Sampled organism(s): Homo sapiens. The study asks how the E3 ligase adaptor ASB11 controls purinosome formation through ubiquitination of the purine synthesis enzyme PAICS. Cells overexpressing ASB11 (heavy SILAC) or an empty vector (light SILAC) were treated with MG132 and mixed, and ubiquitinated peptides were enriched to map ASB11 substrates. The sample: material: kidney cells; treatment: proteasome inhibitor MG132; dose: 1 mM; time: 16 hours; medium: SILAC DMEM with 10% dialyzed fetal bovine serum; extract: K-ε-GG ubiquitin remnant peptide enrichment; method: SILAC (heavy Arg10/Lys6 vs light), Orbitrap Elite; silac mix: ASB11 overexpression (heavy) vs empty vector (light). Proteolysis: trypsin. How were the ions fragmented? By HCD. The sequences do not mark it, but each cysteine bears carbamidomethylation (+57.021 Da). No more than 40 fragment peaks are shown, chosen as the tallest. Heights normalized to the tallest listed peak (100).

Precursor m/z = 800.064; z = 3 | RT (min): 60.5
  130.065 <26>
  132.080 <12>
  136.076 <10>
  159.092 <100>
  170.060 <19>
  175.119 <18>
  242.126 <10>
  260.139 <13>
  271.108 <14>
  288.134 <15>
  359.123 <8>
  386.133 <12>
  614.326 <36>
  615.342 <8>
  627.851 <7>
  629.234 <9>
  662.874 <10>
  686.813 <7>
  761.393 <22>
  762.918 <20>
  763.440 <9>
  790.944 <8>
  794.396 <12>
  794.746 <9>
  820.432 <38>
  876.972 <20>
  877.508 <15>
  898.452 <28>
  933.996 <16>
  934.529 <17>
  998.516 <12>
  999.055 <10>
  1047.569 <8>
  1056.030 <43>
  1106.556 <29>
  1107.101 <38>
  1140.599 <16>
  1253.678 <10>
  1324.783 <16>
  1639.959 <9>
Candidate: WTDENIDTVALK(gg)HFPNIDR
Confidence in the match: 0.99
Molecular formula: C106H160N30O34
Intensity explained: 60%
Cleavages seen: 12 of 18
Protein: Cytoplasmic dynein 1 heavy chain 1 (DYNC1H1, Q14204)
Measured neutral mass: 2397.170 Da
Assignments:
y1	175.119
y5	614.326
y6	761.393
y7	898.452
y8	1140.599
y9	1253.678
y12++	762.918
y13++	820.432
y14++	876.972
y15++	933.996
y17++	1056.030
y18++	1106.556
b2	288.134
a2	260.139
parent-NH3+++	794.396
int(DEN)	359.123
imm W	159.092